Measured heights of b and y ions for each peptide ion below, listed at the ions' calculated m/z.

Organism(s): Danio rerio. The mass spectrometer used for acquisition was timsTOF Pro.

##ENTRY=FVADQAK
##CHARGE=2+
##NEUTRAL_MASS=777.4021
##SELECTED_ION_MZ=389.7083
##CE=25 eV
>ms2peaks
[218.150,12.10] = y2
[247.144,6.32] = b2
[346.208,5.79] = y3
[461.235,35.79] = y4
[532.273,100.00] = y5
[631.341,70.02] = y6
[632.304,18.95] = b6

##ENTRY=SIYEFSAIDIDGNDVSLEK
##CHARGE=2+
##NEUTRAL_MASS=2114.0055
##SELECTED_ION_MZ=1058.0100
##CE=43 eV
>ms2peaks
[276.155,7.52] = y2
[364.187,54.15] = b3
[389.239,42.85] = y3
[476.271,75.93] = y4
[493.229,100.00] = b4
[575.340,21.80] = y5
[640.298,33.08] = b5
[690.367,18.04] = y6
[727.330,16.54] = b6
[798.367,48.12] = b7
[804.410,45.12] = y7
[861.431,37.60] = y8
[911.451,47.36] = b8
[976.458,33.84] = y9
[1026.478,30.08] = b9
[1089.542,30.83] = y10
[1139.562,33.08] = b10
[1204.569,33.84] = y11
[1317.653,35.33] = y12
[1388.690,15.04] = y13
[1475.722,16.54] = y14
[1540.680,6.77] = b14

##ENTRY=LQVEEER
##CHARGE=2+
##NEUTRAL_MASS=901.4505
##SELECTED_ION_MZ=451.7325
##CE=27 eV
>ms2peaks
[242.150,14.15] = b2
[304.162,27.83] = y2
[341.218,23.58] = b3
[433.204,33.01] = y3
[562.247,25.95] = y4
[661.315,100.00] = y5
[789.374,17.92] = y6

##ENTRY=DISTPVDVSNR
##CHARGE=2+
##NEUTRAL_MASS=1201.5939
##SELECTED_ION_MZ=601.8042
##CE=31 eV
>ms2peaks
[229.118,67.92] = b2
[316.150,50.93] = b3
[376.194,75.49] = y3
[417.198,84.91] = b4
[475.262,43.41] = y4
[514.251,41.50] = b5
[590.289,81.15] = y5
[689.358,45.29] = y6
[786.410,100.00] = y7
[887.458,54.74] = y8
[974.490,54.74] = y9
[1087.574,16.98] = y10

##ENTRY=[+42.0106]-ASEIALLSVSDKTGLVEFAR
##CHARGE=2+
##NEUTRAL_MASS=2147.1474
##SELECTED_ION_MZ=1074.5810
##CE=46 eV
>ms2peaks
[330.130,53.86] = b3
[443.214,19.23] = b4
[514.251,42.31] = b5
[627.335,100.00] = b6
[740.419,55.76] = b7
[827.451,63.48] = b8
[892.489,17.31] = y8

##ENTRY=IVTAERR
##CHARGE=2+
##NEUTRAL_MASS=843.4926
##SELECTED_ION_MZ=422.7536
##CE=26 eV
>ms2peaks
[314.207,45.92] = b3
[331.220,52.05] = y2
[460.263,25.51] = y3
[514.287,28.56] = b5
[531.300,23.47] = y4
[632.347,100.00] = y5
[670.388,28.56] = b6
[731.416,37.74] = y6

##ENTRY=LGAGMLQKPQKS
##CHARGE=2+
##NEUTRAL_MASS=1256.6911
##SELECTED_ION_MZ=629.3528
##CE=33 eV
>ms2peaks
[234.145,28.74] = y2
[299.171,9.58] = b4
[362.203,54.25] = y3
[430.212,22.34] = b5
[459.256,100.00] = y4
[543.296,64.89] = b6
[587.351,37.23] = y5
[671.354,17.02] = b7
[715.410,90.43] = y6
[828.494,67.04] = y7
[896.502,20.21] = b9
[1016.556,37.23] = y9
[1024.561,25.54] = b10
[1087.593,13.83] = y10

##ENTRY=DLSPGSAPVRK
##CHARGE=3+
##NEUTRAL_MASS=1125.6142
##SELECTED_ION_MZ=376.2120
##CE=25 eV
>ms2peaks
[357.716,55.47] = y7 2+
[402.282,43.70] = y3
[406.243,38.65] = y8 2+
[413.203,30.25] = b4
[449.759,33.62] = y9 2+
[499.335,94.14] = y4
[570.372,59.67] = y5
[657.404,47.90] = y6
[714.426,100.00] = y7
[811.478,31.10] = y8

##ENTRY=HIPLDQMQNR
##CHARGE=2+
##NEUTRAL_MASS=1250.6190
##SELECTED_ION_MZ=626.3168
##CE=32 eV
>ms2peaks
[251.150,40.50] = b2
[289.162,25.32] = y2
[348.203,41.77] = b3
[417.220,25.95] = y3
[461.287,49.37] = b4
[548.261,20.25] = y4
[676.320,52.54] = y5
[791.346,31.64] = y6
[835.413,23.41] = b7
[1001.483,100.00] = y8
[1114.567,12.66] = y9

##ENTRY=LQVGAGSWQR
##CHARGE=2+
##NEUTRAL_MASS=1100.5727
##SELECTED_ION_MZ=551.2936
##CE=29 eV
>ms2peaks
[242.150,100.00] = b2
[303.178,39.18] = y2
[341.218,9.28] = b3
[398.240,25.78] = b4
[489.257,80.42] = y3
[576.289,65.97] = y4
[633.310,43.31] = y5
[704.347,11.34] = y6
[761.369,52.59] = y7
[860.437,51.56] = y8
[988.496,36.08] = y9

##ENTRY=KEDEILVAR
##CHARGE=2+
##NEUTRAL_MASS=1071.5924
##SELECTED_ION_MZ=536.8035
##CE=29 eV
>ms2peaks
[246.156,11.44] = y2
[258.145,18.98] = b2
[345.224,6.32] = y3
[373.172,19.58] = b3
[458.309,65.04] = y4
[502.214,11.15] = b4
[571.393,56.01] = y5
[615.298,9.94] = b5
[700.435,61.13] = y6
[728.383,8.44] = b6
[815.462,100.00] = y7
[827.451,9.64] = b7
[898.488,7.83] = b8
[944.505,71.68] = y8

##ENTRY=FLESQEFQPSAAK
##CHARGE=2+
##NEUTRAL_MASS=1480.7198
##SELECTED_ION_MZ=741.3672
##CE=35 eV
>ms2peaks
[261.160,69.68] = b2
[289.187,25.76] = y3
[376.219,66.65] = y4
[390.202,54.54] = b3
[473.272,100.00] = y5
[477.234,59.08] = b4
[601.330,66.65] = y6
[605.293,62.11] = b5
[734.336,37.89] = b6
[748.399,81.84] = y7
[877.441,56.05] = y8
[881.404,72.71] = b7
[1005.500,30.30] = y9
[1009.463,16.66] = b8
[1092.532,60.60] = y10
[1221.575,92.43] = y11